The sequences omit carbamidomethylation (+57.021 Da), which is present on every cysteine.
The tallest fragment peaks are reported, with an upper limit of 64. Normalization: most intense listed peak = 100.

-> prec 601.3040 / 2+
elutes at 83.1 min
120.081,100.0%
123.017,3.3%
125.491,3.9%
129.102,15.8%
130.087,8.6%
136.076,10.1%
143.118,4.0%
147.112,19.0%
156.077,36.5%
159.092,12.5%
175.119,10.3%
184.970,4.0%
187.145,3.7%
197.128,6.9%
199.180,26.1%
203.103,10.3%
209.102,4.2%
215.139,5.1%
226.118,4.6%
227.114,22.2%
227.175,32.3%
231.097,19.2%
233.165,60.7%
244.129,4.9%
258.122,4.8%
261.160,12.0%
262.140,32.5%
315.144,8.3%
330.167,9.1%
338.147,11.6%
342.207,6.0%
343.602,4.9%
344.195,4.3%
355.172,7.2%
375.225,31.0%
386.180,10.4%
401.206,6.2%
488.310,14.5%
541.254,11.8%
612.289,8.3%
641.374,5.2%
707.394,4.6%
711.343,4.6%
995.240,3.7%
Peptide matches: {"FITEVAWQAH": "near certain, 99%"}
PTMs: none
Elemental formula: C57H80N14O15
Share of listed intensity explained: 59%
Backbone bonds with an ion: 6 of 9
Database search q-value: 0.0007
From protein: Phosphoenolpyruvate carboxykinase (ATP) (pckA, B4F025)
Organism: Proteus mirabilis
Measured neutral mass: 1200.593 Da
Cleavage: one end was not made by the enzyme
Assigned peaks: y1 (156.077) | y2 (227.114) | y3 (355.172) | y4 (541.254) | y5 (612.289) | b2 (261.160) | y2-H2O (209.102) | y3-NH3 (338.147) | b3-H2O (344.195) | a2 (233.165) | int. IT-CO (187.145) | int. IT-H2O (197.128) | int. TE-CO (203.103) | int. IT (215.139) | int. TE (231.097) | int. AW (258.122) | int. WQ (315.144) | int. TEV (330.167) | int. AWQ (386.180) | immonium F (120.081) | immonium W (159.092)

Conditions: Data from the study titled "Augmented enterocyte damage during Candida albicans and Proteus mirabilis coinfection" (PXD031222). Species listed for the study: Candida albicans and Proteus mirabilis HI4320. Experimental condition: strain: HI4320; medium: KBM cell culture medium; treatment: none (unconditioned medium); time: 5 h. Enzyme: trypsin. These spectra were measured on Q Exactive HF.